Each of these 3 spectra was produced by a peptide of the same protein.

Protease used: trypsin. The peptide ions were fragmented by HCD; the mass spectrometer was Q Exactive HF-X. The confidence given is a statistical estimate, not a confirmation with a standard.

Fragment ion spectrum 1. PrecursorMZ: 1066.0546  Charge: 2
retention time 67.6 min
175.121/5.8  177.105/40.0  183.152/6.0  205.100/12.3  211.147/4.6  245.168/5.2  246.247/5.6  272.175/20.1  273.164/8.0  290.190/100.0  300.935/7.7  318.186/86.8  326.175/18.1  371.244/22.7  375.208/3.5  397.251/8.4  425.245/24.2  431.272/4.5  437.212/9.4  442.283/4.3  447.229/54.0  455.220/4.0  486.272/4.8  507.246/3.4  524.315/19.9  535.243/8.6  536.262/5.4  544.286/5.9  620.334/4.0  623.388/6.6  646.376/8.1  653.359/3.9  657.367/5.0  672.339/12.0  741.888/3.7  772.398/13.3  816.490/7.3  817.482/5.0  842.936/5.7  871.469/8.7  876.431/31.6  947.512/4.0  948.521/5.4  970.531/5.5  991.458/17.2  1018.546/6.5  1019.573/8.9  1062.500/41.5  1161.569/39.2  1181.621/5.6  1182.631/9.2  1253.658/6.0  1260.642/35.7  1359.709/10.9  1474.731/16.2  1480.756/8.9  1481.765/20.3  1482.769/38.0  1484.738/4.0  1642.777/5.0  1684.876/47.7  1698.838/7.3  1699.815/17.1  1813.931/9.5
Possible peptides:
* [+57.0215]-FLEPIDVVVADGFGEDVPR	90%
Peak identities: y1 = 175.121, y2 = 272.175, y3 = 371.244, y4 = 486.272, y6 = 672.339, y8 = 876.431, y9 = 991.458, y10 = 1062.500, y11 = 1161.569, y12 = 1260.642, y13 = 1359.709, y14 = 1474.731, y16 = 1684.876, y16++ = 842.936, y17 = 1813.931, b1 = 205.100, b2 = 318.186, b3 = 447.229, b4 = 544.286, b5 = 657.367, b6 = 772.398, b7 = 871.469, b8 = 970.531, a1 = 177.105, a2 = 290.190, PI-CO internal = 183.152, PI internal = 211.147, PID internal = 326.175, PIDV internal = 425.245, EPID internal = 455.220, PIDVV internal = 524.315, PIDVVV internal = 623.388

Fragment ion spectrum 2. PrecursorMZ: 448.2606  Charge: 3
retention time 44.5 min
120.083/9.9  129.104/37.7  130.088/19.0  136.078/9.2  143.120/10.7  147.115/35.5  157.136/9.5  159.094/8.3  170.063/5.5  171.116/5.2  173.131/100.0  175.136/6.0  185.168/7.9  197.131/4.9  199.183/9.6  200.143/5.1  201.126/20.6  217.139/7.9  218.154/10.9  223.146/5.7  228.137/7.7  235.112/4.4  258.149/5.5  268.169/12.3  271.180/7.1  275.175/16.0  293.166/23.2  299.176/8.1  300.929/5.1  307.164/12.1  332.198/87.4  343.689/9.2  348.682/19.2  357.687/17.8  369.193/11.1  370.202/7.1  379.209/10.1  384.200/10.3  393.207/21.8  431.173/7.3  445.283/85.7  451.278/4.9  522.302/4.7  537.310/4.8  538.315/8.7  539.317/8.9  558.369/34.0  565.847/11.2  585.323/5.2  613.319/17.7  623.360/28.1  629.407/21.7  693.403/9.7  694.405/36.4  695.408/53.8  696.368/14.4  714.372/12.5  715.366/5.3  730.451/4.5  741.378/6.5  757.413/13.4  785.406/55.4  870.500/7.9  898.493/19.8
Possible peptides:
* PDRPFTAIIGGAK	99%
Peak identities: y1 = 147.115, y2 = 218.154, y3 = 275.175, y4 = 332.198, y5 = 445.283, y5++ = 223.146, y6 = 558.369, y7 = 629.407, y8 = 730.451, y11++ = 565.847, y12++ = 623.360, b3 = 369.193, b5 = 613.319, b5++ = 307.164, b6 = 714.372, b6++ = 357.687, b7 = 785.406, b7++ = 393.207, b8 = 898.493, y1-H2O = 129.104, y1-NH3 = 130.088, y2-H2O = 200.143, y2-NH3 = 201.126, y3-NH3 = 258.149, b6-H2O++ = 348.682, b7-H2O++ = 384.200, a5 = 585.323, a7 = 757.413, a8 = 870.500, IG-CO internal = 143.120, IG internal = 171.116, IGG internal = 228.137, IGGA internal = 299.176, immonium F = 120.083

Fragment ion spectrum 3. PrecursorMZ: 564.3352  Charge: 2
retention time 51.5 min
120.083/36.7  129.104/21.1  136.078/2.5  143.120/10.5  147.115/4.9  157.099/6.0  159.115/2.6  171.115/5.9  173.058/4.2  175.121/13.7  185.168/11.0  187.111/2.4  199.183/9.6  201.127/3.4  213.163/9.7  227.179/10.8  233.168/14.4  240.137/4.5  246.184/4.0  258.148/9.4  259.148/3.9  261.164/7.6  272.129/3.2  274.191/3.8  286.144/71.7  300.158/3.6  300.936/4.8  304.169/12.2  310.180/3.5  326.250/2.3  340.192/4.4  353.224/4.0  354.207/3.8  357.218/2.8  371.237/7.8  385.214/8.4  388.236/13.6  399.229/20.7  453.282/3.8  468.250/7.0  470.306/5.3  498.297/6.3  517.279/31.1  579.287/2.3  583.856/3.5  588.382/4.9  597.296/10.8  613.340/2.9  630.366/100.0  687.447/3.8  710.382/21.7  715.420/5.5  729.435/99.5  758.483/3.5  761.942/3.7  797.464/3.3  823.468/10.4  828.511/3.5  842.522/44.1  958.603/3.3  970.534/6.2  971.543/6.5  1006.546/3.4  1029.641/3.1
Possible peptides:
* GDILVLENVR	99%
Peak identities: y1 = 175.121, y2 = 274.191, y3 = 388.236, y4 = 517.279, y5 = 630.366, y6 = 729.435, y7 = 842.522, b2 = 173.058, b3 = 286.144, b4 = 399.229, b5 = 498.297, y5-NH3 = 613.340, a3 = 258.148, a5 = 470.306, LV-CO internal = 185.168, IL-CO internal = 199.183, LV internal = 213.163, IL internal = 227.179, ILV internal = 326.250

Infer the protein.
Phosphoglycerate kinase (pgk, A0A1D2KJJ8, Brochothrix thermosphacta).

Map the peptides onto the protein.
GDILVLENVR (109-118), PDRPFTAIIGGAK (185-197), FLEPIDVVVADGFGEDVPR (260-278).

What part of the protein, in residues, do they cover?
A total of 42 of 393 residues (11%).